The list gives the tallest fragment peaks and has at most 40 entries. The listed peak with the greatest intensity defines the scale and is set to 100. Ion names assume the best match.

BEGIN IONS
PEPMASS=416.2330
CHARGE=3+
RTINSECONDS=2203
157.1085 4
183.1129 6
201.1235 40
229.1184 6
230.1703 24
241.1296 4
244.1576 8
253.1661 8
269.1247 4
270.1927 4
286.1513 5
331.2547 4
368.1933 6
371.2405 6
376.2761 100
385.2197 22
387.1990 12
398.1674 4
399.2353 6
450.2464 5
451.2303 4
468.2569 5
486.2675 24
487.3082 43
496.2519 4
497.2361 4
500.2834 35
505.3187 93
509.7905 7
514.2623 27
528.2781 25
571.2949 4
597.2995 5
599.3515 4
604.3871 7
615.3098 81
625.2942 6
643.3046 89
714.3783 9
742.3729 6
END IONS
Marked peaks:
m/z 376.2761: y1 +K(tmt)
m/z 505.3187: y2 +E
m/z 253.1661: y2 2+
m/z 604.3871: y3 +V
m/z 509.7905: y6 2+ +REE
m/z 229.1184: b2 +DL
m/z 385.2197: b3 +R
m/z 514.2623: b4 +E
m/z 643.3046: b5 +E
m/z 742.3729: b6 +V
m/z 487.3082: y2-H2O
m/z 244.1576: y2-H2O 2+
m/z 368.1933: b3-NH3
m/z 496.2519: b4-H2O
m/z 497.2361: b4-NH3
m/z 625.2942: b5-H2O
m/z 201.1235: a2
m/z 486.2675: a4
m/z 615.3098: a5
m/z 714.3783: a6
m/z 270.1927: int(LR)
m/z 286.1513: int(RE)
m/z 399.2353: int(LRE)
m/z 528.2781: int(LREE)
m/z 230.1703: whole tag
Plausible peptides:
- DLREEVEK(tmt) (confident, 99%)
Calculated monoisotopic mass: 1245.6768 Da | Mass error: +0.3 ppm | Explained intensity: 86% | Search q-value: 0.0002 | Organism: Mus musculus | Precursor neutral mass: 1245.677 Da

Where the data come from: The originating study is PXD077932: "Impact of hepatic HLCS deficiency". Sample from Mus musculus. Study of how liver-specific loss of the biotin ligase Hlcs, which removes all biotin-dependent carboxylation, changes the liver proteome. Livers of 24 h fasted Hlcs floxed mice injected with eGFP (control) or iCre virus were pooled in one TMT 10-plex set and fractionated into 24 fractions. The sample: run type: fraction series; material: liver; genotype: Hlcs floxed; time: 24 h fasted; tmt mix: eGFP-injected control and iCre-injected Hlcs liver knockout; fraction: 19. Proteolysis: trypsin. Data were collected with HCD fragmentation on Orbitrap Fusion Lumos.